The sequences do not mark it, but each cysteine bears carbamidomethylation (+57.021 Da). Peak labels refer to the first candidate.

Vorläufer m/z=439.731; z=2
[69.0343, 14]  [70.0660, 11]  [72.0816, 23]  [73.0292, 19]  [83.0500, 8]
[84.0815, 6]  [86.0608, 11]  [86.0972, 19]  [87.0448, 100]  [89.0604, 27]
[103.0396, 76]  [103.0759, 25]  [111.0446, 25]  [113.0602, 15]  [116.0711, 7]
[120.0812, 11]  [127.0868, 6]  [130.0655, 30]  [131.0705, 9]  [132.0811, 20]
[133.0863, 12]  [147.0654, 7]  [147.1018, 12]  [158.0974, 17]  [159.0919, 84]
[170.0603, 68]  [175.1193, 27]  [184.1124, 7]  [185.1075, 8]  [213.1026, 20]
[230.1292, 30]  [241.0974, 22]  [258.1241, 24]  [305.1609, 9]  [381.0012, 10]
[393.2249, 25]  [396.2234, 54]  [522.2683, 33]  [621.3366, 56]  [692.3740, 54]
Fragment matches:
m/z 175.1193: y1+ +R
m/z 393.2249: y3+ +AF
m/z 522.2683: y4+ +E
m/z 621.3366: y5+ +V
m/z 692.3740: y6+ +A
m/z 258.1241: b2+ +WA
m/z 305.1609: y2-NH3+
m/z 230.1292: a2+
m/z 72.0816: imm(V)
m/z 120.0812: imm(F)
m/z 159.0919: imm(W)
Proposed peptide: WAVEAFR (high, 99%)
Elemental formula: C42H59N11O10; Calculated monoisotopic mass: 877.4446 Da; Intensity explained: 36%; Cleavages seen: 5 of 6; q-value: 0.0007; Protein's organism: Candidatus Nitrospira

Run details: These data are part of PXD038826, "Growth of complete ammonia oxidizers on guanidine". Sample from Candidatus Nitrospira inopinata. Protein cleavage by trypsin. The spectra come from Q Exactive HF, and fragmentation was by HCD.